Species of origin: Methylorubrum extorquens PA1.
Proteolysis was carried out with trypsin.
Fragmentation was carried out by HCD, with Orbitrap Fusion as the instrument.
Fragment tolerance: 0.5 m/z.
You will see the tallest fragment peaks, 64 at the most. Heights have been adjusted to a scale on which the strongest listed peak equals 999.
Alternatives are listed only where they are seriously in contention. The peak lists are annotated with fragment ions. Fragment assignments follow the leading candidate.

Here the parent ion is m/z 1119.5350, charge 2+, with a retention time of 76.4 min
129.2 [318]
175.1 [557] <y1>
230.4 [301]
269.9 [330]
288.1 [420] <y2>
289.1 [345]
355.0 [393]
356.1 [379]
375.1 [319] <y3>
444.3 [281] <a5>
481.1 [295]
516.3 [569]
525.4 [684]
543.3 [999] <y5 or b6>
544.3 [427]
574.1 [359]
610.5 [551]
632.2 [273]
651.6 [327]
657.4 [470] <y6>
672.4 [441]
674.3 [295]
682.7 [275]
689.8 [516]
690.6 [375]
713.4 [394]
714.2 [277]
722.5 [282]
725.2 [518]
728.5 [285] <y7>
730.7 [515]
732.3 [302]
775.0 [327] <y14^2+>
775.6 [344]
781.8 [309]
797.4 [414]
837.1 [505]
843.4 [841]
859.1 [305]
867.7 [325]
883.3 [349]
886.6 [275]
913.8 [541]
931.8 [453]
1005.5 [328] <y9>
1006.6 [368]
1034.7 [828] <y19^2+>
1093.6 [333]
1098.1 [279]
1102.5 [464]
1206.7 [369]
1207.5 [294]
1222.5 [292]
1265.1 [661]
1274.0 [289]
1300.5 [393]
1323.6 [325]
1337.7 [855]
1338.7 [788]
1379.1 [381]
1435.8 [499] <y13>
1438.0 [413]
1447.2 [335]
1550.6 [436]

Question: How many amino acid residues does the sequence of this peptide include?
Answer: Number of residues: 21.

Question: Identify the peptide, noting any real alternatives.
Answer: IGDGEAFLVDESYNANPASIR (confident)

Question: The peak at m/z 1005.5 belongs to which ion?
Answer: It is y9 at m/z 1005.5: the last 9 residues (YNANPASIR), charge 1+.

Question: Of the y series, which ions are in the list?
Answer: y1, y2, y3, y6, y7, y9, y13, y14 and y19.